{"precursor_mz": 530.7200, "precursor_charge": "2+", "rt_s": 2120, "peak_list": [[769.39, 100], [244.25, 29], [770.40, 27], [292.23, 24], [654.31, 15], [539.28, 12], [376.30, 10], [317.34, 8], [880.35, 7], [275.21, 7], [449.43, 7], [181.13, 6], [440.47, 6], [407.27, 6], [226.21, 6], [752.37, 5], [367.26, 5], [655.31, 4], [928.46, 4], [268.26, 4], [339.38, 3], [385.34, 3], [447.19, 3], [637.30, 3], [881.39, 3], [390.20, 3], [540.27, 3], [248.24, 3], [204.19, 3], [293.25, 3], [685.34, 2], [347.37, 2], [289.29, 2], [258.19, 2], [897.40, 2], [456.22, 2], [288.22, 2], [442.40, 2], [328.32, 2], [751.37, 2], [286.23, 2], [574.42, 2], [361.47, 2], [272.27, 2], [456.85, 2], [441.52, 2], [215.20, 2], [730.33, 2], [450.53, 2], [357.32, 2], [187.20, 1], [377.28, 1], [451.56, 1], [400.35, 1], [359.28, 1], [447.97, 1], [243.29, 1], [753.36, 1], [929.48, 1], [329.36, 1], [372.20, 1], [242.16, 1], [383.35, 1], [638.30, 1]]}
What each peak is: 289.29 y2 | 376.30 y3 | 539.28 y4 | 654.31 y5 | 769.39 y6 | 385.34 y6²⁺ | 897.40 y7 | 449.43 y7²⁺ | 292.23 b2 | 407.27 b3 | 685.34 b5 | 928.46 b7 | 637.30 y5-NH3 | 752.37 y6-NH3 | 880.35 y7-NH3 | 275.21 b2-NH3 | 390.20 b3-NH3 | 377.28 y3 M+1 | 540.27 y4 M+1 | 638.30 y5-NH3 M+1 | 655.31 y5 M+1 | 753.36 y6-NH3 M+1 | 770.40 y6 M+1 | 881.39 y7-NH3 M+1 | 929.48 b7 M+1
Candidate peptides:
1) YQDDYSRN (prob. 99%)
Chemical formula: C44H61N13O18; Monoisotopic mass: 1059.4258 Da; Share of listed intensity explained: 67%; Backbone bonds with an ion: 7 of 7; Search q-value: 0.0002; From protein: mannose-1-phosphate guanylyltransferase (B9G79_04565, A0A1Z3N5X9); Residues: 467-474; Protein's organism: Bdellovibrio bacteriovorus; Precursor neutral mass: 1059.425 Da; Order taken from the database: none

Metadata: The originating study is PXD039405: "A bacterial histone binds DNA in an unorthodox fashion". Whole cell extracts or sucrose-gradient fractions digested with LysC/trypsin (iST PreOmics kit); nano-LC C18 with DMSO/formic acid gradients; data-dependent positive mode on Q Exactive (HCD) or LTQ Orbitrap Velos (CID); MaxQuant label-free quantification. Conditions of this sample: organism: Bdellovibrio bacteriovorus; material: cells; extract: sucrose gradient top fraction (soluble cytosolic proteins); method: LTQ Orbitrap Velos, CID, 120 min stepped gradient. The digesting enzyme was trypsin. These are CID spectra. Low-resolution MS/MS; allow 0.5 m/z on fragment masses.